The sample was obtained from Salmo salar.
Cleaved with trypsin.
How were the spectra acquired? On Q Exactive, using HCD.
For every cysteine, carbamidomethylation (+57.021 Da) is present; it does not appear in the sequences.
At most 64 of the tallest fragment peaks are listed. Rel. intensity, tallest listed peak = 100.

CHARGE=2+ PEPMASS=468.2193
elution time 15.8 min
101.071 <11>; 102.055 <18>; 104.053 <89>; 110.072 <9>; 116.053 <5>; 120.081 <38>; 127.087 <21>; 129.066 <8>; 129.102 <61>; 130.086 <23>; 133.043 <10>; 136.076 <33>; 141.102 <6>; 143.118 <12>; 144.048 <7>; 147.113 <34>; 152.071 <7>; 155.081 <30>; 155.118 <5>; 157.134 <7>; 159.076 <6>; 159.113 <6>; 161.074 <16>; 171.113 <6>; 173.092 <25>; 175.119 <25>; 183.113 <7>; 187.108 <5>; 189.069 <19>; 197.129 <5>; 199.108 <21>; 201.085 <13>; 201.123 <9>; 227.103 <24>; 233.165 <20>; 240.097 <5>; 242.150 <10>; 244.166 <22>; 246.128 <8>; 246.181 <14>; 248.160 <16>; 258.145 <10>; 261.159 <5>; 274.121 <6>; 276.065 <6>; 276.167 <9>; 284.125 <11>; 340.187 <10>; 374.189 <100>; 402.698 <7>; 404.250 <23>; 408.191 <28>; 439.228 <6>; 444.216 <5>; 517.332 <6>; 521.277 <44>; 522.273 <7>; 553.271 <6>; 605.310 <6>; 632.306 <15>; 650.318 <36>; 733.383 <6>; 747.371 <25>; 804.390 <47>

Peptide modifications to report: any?
No, none.

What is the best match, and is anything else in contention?
MGPELCTK (99%)

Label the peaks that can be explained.
y6^2 374.189
M immonium 104.053
y1-H2O 129.102
y7 804.390
y4 521.277
y5 650.318
y1 147.113
GP internal 155.081
y3 408.191
y6 747.371
PE internal 227.103
y1-NH3 130.086
PE-CO internal 199.108
GP-CO internal 127.087
b2 189.069
E immonium 102.055
y2 248.160
a2 161.074
y5-H2O 632.306
GPE internal 284.125
PEL internal 340.187
C(cam) immonium 133.043
LC-CO internal 246.128
y7^2 402.698
LC internal 274.121

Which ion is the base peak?
The ion y6^2 accounts for m/z 374.189: the last 6 residues (PELCTK), charge 2+.

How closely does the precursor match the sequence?
The theoretical value, m/z 468.2199, yields a relative error of -1.3 ppm.

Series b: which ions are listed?
b2.

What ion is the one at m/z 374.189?
It is y6^2 at m/z 374.189: the last 6 residues (PELCTK), charge 2+.